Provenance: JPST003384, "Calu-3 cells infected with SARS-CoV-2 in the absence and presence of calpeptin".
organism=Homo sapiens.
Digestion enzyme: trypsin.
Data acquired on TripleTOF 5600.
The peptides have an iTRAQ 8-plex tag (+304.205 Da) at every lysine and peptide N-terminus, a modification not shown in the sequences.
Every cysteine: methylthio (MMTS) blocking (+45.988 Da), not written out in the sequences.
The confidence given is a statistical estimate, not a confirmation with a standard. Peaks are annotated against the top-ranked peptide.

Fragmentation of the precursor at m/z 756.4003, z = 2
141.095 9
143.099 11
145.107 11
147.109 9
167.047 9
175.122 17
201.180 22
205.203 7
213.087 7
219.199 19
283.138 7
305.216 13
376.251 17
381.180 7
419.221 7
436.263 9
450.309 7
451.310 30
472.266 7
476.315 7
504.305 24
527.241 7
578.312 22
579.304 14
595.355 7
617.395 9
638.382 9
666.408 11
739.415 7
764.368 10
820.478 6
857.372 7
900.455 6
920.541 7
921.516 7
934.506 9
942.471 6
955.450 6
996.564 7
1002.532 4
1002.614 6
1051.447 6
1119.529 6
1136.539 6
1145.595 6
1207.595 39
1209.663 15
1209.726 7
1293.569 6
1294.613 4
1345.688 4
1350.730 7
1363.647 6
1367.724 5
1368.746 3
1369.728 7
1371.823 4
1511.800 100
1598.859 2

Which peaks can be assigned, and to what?
y1 +R at 175.12 | y5 at 578.31 | y7 +AD at 764.37 | y10 +QLM at 1136.54 | b1 +A at 376.25 | b2 +Q at 504.31 | b3 +L at 617.40 | b6 +MAD at 934.51 | y10-NH3 at 1119.53 | a2 at 476.32 | prec at 1511.80 | intact tag at 305.22

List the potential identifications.
AQLMADFQAGR
Conf.: 0.99